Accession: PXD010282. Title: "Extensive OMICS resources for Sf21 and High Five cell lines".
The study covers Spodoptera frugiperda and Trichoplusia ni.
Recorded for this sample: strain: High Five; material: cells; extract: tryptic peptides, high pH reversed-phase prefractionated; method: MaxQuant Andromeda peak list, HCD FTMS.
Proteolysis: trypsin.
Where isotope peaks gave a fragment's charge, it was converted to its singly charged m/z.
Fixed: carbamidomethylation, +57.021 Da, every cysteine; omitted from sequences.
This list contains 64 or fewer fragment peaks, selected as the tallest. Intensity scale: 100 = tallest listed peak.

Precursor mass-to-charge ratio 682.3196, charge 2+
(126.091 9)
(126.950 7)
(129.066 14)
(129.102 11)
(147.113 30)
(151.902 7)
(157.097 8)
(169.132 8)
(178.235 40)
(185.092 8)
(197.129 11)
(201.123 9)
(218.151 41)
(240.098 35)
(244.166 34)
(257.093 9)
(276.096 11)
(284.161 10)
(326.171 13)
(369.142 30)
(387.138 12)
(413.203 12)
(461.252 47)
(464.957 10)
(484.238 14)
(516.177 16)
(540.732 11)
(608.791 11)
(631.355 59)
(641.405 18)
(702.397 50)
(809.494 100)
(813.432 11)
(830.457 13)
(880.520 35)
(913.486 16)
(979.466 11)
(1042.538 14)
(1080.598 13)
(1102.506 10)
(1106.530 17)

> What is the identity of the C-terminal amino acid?
That is lysine (K).

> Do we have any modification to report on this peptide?
Yes, it bears oxidation on M4.

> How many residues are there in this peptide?
Residues: 12.

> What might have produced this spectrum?
EQEM(+15.99)QAGLGWAK
Conf.: confident

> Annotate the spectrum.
{"129.066": "int(AG)", "129.102": "y1-H2O", "147.113": "y1", "201.123": "y2-NH3", "218.151": "y2", "240.098": "b2-H2O", "369.142": "b3-H2O", "461.252": "y4", "516.177": "b4-H2O", "608.791": "y11-H2O++", "631.355": "y6", "702.397": "y7", "813.432": "y8-NH3", "830.457": "y8", "913.486": "y9-CH4SO", "1042.538": "y10-CH4SO", "1106.530": "y10"}

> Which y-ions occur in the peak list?
y1, y2, y4, y6, y7, y8 and y10.

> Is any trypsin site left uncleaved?
Zero.